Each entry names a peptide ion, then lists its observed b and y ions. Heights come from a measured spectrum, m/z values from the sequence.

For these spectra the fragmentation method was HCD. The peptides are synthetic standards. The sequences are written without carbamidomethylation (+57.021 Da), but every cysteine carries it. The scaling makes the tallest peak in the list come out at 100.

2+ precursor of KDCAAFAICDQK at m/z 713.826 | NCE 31
147.1128 45 y1
244.1292 37 b2
275.1714 47 y2
390.1983 31 y3
475.1969 26 b4
519.2308 7 b9(2+)
546.2341 28 b5
550.2290 100 y4
649.7788 12 y11(2+)
663.3130 53 y5
693.3025 46 b6
734.3502 63 y6
764.3396 57 b7
877.4236 57 b8
881.4186 62 y7
952.4557 48 y8
1023.4928 29 y9
1037.4543 16 b9
1152.4812 52 b10
1183.5234 36 y10
1280.5398 14 b11
1298.5504 58 y11

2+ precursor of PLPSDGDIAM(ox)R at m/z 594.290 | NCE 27
175.1190 1 y1
211.1441 17 b2
308.1969 1 b3
322.1544 1 y2
393.1915 2 y3
489.2215 100 y9(2+)
506.2755 3 y4
510.2558 1 b5
545.7635 7 y10(2+)
621.3025 1 y5
678.3239 4 y6
793.3509 6 y7
880.3829 6 y8
977.4357 45 y9
1090.5198 1 y10

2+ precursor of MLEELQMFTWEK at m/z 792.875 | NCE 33
147.1128 18 y1
245.1318 100 b2
276.1554 25 y2
374.1744 50 b3
462.2347 57 y3
503.2170 39 b4
563.2824 77 y4
616.3011 8 b5
710.3508 67 y5
744.3597 7 b6
841.3913 78 y6
875.4001 2 b7
969.4499 65 y7
1082.5339 63 y8
1211.5765 50 y9
1340.6191 70 y10
1453.7031 10 y11

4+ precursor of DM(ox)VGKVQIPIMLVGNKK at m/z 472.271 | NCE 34
147.1128 42 y1
223.6397 3 y4(2+)
263.0696 48 b2
273.1739 17 y5(2+)
275.2078 18 y2
329.7159 6 y6(2+)
333.8722 8 y9(3+)
362.1380 7 b3
387.6944 9 b7(2+)
389.2507 12 y3
395.2362 8 y7(2+)
444.2364 13 b8(2+)
446.2722 100 y4
447.2758 22 y12(3+)
451.7782 5 y8(2+)
492.7628 42 b9(2+)
500.3046 44 y9(2+)
508.9813 10 y14(3+)
545.3406 98 y5
549.3048 8 b10(2+)
556.8466 4 y10(2+)
658.4246 54 y6
774.3815 15 b7
789.4651 42 y7
887.4655 22 b8
902.5492 8 y8
999.6019 10 y9
1097.6023 7 b10

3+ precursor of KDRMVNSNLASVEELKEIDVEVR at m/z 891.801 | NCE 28
175.1190 58 y1
274.1874 62 y2
494.2771 15 y8(2+)
502.2984 40 y4
529.7742 17 b9(2+)
565.2928 29 b10(2+)
608.8088 16 b11(2+)
617.3253 34 y5
679.8618 16 y11(2+)
722.8643 38 b13(2+)
730.4094 37 y6
772.9119 27 y13(2+)
787.3856 51 b14(2+)
843.9276 31 b15(2+)
859.4520 100 y7
972.4964 25 b17(2+)
987.5469 45 y8
1086.5519 41 b19(2+)
1100.6310 21 y9
1200.6074 30 b21(2+)
1358.7162 20 y11

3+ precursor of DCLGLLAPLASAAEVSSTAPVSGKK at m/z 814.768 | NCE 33
147.1128 4 y1
275.2078 2 y2
276.0649 100 b2
308.1949 1 y6(2+)
332.2292 8 y3
389.1489 21 b3
394.2372 1 y8(2+)
419.2613 15 y4
446.1704 47 b4
518.3297 2 y5
530.8035 1 y11(2+)
559.2545 21 b5
615.3824 45 y6
630.8433 1 y13(2+)
666.3619 1 y14(2+)
672.3385 7 b6
686.4196 13 y7
709.8779 2 y15(2+)
743.3756 5 b7
745.3965 6 y16(2+)
787.4672 9 y8
801.9385 2 y17(2+)
850.4649 65 y18(2+)
874.4993 14 y9
885.9835 28 y19(2+)
942.5255 12 y20(2+)
961.5313 37 y10
999.0675 2 y21(2+)
1027.5782 7 y22(2+)
1060.5997 20 y11
1084.1202 2 y23(2+)
1189.6423 18 y12
1260.6794 24 y13
1331.7166 12 y14
1418.7485 21 y15
1489.7856 10 y16
1602.8698 3 y17
1699.9225 13 y18
1770.9596 1 y19

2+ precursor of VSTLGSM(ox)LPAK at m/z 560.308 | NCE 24
147.1128 12 y1
187.1077 18 b2
218.1499 4 y2
288.1554 9 b3
315.2027 16 y3
401.2395 6 b4
416.7335 12 y8(2+)
428.2867 5 y4
458.2609 82 b5
467.2573 29 y9(2+)
510.7733 9 y10(2+)
575.3221 5 y5
662.3542 16 y6
719.3756 100 y7
832.4597 30 y8
933.5074 28 y9
1020.5394 16 y10

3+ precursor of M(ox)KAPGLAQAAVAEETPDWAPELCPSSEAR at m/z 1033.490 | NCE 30
175.1190 5 y1
246.1561 7 y2
276.1376 8 b2
347.1747 9 b3
375.1987 1 y3
407.2180 5 b8(2+)
442.7366 8 b9(2+)
462.2307 2 y4
478.2551 6 b10(2+)
527.7893 3 b11(2+)
549.2627 2 y5
573.2664 13 y10(2+)
608.7850 1 y11(2+)
614.3331 3 b6
646.3155 32 y6
685.3702 4 b7
742.8743 1 b15(2+)
806.3461 23 y7
807.8645 2 y14(2+)
813.4287 4 b8
884.4658 3 b9
919.4302 15 y8
955.5030 7 b10
1048.4728 6 y9
1054.5714 5 b11
1125.6085 3 b12
1145.5255 100 y10
1216.5626 19 y11
1254.6511 2 b13
1402.6420 10 y12
1484.7413 2 b15
1517.6689 2 y13
1614.7217 17 y14
1715.7694 2 y15

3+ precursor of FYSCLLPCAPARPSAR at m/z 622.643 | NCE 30
175.1190 6 y1
311.1390 11 b2
398.1711 5 b3
430.2408 2 y4
541.7798 76 y10(2+)
598.3218 38 y11(2+)
654.8639 33 y12(2+)
734.8792 26 y13(2+)
778.3952 100 y14(2+)
859.9269 8 y15(2+)

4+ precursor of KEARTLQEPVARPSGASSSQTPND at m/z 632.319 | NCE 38
134.0448 21 y1
248.0877 37 y2
345.1405 100 y3
414.2403 13 b7(2+)
478.7616 28 b8(2+)
527.2880 13 b9(2+)
593.6551 13 b17(3+)
690.3913 24 b12(2+)
846.4630 17 b16(2+)
889.9790 32 b17(2+)
933.4951 26 b18(2+)
956.5160 28 b8
977.0110 40 b19(2+)
1041.0403 38 b20(2+)